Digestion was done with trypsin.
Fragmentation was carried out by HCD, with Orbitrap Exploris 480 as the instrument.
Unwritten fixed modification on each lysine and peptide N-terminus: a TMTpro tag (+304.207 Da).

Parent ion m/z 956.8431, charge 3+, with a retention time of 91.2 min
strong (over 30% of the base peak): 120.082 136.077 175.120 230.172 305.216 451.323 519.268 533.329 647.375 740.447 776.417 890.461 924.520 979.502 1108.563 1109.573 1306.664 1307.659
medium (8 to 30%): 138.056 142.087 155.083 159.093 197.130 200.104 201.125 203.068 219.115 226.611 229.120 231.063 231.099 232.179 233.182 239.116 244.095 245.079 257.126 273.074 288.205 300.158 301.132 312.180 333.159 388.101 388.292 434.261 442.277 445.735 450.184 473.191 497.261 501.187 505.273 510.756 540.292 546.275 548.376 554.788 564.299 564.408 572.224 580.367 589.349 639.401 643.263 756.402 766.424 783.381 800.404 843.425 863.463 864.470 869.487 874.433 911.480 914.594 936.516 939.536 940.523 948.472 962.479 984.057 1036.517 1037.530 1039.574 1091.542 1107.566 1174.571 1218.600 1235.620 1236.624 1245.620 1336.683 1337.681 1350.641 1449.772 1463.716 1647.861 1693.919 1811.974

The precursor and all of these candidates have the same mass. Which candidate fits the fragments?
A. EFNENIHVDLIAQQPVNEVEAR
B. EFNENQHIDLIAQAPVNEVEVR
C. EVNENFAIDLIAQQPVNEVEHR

It is C, EVNENFAIDLIAQQPVNEVEHR. Matched b and y ions by option: 2 for A, 2 for B and 18 for C.

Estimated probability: 99%
Peak assignments:
120.082: imm(F)
175.120: y1
300.158: int(AID)
305.216: cleaved tag
312.180: y2
333.159: int(NFA)
434.261: b1
533.329: b2
540.292: y4
647.375: b3
776.417: b4
783.381: y6
890.461: b5
962.479: y8-17
979.502: y8
1037.530: b6
1091.542: b7-17
1107.566: y9
1108.563: b7
1109.573: b7 iso1
1218.600: y10-17
1235.620: y10
1236.624: y10 iso1
1306.664: y11
1307.659: y11 iso1
1336.683: b9
1337.681: b9 iso1
1449.772: b10
1647.861: y14